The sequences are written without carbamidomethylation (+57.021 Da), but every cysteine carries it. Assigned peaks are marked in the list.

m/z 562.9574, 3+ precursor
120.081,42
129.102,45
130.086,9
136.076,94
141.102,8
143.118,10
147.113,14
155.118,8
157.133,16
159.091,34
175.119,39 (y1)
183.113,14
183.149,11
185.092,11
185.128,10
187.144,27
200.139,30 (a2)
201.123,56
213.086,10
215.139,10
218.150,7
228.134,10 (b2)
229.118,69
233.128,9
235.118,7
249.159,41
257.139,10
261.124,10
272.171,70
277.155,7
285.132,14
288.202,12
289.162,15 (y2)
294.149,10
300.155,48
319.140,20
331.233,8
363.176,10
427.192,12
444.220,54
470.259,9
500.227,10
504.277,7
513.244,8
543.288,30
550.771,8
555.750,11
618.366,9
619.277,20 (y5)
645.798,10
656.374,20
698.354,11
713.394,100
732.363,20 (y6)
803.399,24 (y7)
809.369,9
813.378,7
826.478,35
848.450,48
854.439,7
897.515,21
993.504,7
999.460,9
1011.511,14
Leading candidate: NIGAGVMQIAISQDNR
Estimated confidence: probable, 90%
PTMs: none | Backbone bonds with an ion: 6 of 15 | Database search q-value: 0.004 | Source protein: DmX-like protein 2 (Dmxl2, Q8BPN8) | Observed mass: 1685.850 Da | Residues whose order the peaks leave open: N1-I2, G3-I9, S12-D14

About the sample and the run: Origin (species): Mus musculus. Recorded for this sample: genotype: wild type. Protein cleavage by trypsin. MS/MS on Q Exactive Plus, fragmentation by HCD.